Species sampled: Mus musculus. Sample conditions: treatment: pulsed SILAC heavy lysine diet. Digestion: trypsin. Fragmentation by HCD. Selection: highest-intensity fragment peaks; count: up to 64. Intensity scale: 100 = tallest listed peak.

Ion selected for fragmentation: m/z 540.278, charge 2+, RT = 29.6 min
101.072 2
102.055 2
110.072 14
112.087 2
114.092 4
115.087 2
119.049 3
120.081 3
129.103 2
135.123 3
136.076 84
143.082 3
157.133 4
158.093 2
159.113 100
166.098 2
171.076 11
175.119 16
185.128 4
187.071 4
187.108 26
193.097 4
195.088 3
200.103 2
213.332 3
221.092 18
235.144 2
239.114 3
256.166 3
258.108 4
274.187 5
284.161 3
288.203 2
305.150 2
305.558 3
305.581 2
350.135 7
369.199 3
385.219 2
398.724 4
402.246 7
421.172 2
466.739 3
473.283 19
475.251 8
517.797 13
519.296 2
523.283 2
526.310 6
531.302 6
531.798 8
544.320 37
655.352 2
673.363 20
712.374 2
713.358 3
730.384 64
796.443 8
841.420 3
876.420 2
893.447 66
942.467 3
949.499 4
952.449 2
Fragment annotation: y_1 175.119, y_2 274.187, y_3 402.246, y_4 473.283, y_5 544.320, y_6 673.363, y_7 730.384, y_8 893.447, b_2 187.108, y_1-NH3 158.093, y_3-NH3 385.219, y_6-H2O 655.352, y_7-H2O 712.374, y_7-NH3 713.358, y_8-NH3 876.420, a_2 159.113, internal AA-CO 115.087, internal AA 143.082, internal GE 187.071, internal YG-CO 193.097, internal AQ 200.103, internal YG 221.092, internal GEA 258.108, internal YGE 350.135, internal YGEA 421.172, immonium Q 101.072, immonium E 102.055, immonium R-NH3 112.087, immonium Y 136.076
Rank 1: SVYGEAAQVR
Posterior probability: 99%
Modified residues: none
Theoretical neutral mass: 1078.5407 Da
Matched intensity: 77%
Protein: Proteoglycan 4 (Prg4, Q9JM99)
Position in protein: 940-949
Measured neutral mass: 1078.541 Da
Peptide ends: one end was not made by the enzyme